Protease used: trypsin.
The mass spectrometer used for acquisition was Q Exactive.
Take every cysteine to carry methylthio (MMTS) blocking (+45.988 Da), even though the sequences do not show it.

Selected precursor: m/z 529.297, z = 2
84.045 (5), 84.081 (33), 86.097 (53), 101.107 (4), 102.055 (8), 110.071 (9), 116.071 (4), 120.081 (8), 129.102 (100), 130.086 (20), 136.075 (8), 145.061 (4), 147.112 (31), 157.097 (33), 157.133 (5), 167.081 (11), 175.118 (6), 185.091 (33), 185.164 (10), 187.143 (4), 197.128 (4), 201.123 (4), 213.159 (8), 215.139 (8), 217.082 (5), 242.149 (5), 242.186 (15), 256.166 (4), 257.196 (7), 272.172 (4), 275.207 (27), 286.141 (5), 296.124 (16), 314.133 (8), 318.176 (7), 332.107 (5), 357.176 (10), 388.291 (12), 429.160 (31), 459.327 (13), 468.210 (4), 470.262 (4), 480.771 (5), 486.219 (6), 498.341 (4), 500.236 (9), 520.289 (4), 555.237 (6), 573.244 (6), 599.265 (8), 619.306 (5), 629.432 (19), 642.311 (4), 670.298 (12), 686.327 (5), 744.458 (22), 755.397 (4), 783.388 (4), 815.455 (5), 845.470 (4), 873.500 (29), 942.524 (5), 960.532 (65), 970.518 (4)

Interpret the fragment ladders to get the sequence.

With a charge of 2+, the precursor at m/z 529.297 amounts to 1056.579 Da as a neutral molecule.

Series: y; read from: C-terminus; start: water plus a proton (19.018):
y1 147.112: +128.094 = K
y2 275.207: +128.095 = K
y3 388.291: +113.084 = L/I
y4 459.327: +71.036 = A
y6 629.432: +170.105 = a gap that may be A + V, or G + L/I (this step gives no order)
y7 744.458: +115.026 = D
y8 873.500: +129.042 = E
y9 960.532: +87.032 = S
Interval from the last y ion to the full peptide (MH+): 97.05 = P

b ions, from the N-terminus, starting at a proton (1.007):
b2 185.091: +184.084 = a gap that may be P + S (this step gives no order)
b3 314.133: +129.042 = E
b4 429.160: +115.027 = D
b6 599.265: +170.105 = a gap that may be A + V, or G + L/I (this step gives no order)
b7 670.298: +71.033 = A
b8 783.388: +113.090 = L/I
From the last b ion to the whole peptide (MH+, less water): 256.19 = a mass that would fit K + K

The steps fix PSED<gap 170.105>ALKK, where a mass stands for residues that they leave open. L is written for L/I.

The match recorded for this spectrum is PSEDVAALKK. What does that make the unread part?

170.105 = VA (calculated 170.106)
The whole peptide comes to 1056.582 Da, against 1056.579 measured.

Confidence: almost certain, 99%
Marked peaks: imm(E-H2O) = 84.045, imm(K-NH3) = 84.081, imm(L/I) = 86.097, imm(K) = 101.107, imm(E) = 102.055, y1-H2O = 129.102, y1-NH3 = 130.086, y1 = 147.112, a2 = 157.097, b2-H2O = 167.081, b2 = 185.091, int. SE = 217.082, int. VAA = 242.149, int. LK = 242.186, int. AAL = 256.166, y2-H2O = 257.196, y2 = 275.207, a3 = 286.141, b3-H2O = 296.124, b3 = 314.133, int. SED = 332.107, int. DVAA = 357.176, y3 = 388.291, b4 = 429.160, y4 = 459.327, y9^2 = 480.771, p-H2O^2 = 520.289, b6 = 599.265, y6 = 629.432, a7 = 642.311, b7 = 670.298, y7 = 744.458, b8 = 783.388, y8 = 873.500, y9-H2O = 942.524, y9 = 960.532